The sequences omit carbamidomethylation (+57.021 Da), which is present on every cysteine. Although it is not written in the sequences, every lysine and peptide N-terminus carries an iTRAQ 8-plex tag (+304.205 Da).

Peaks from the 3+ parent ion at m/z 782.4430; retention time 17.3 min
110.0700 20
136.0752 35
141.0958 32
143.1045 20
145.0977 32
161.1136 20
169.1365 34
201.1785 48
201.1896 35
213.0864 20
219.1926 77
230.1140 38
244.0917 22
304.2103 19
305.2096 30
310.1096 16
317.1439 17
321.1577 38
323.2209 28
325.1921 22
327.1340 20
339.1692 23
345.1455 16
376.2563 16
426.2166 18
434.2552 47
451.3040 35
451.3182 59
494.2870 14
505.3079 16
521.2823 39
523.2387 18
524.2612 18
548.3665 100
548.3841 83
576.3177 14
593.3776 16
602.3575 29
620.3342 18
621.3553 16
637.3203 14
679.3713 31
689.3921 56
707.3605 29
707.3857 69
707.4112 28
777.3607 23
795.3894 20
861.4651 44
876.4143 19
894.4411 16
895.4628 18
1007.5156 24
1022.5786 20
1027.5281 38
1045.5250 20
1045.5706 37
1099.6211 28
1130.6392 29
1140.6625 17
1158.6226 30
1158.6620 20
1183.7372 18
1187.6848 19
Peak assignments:
cleaved tag	305.2096
b1	434.2552
y1	451.3182
b2	521.2823
y2	548.3665
b4	707.3857
b6	861.4651
b8-H2O	1027.5281
b9	1158.6226
y8	1187.6848
ID: ESVSPGPSIPVQDTVPK - 90%
Modifications: only the fixed ones
Chemical formula: C90[13C]14H173N25[15N]2O33
Calculated mass: 2344.3099 Da
Bond coverage: 7 of 16
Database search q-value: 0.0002
Residues whose order the peaks leave open: V3-S4, P5-G6, P7-I9, P10-V15

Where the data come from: Species of origin: Arachis hypogaea. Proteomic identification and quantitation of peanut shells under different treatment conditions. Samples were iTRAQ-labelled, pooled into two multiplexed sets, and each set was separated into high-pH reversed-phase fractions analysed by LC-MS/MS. Experimental condition: run type: fraction series; material: shell; extract: high-pH reversed-phase peptide fraction; itraq channels: mixed treatment conditions. Digested with trypsin. The instrument used was TripleTOF 5600.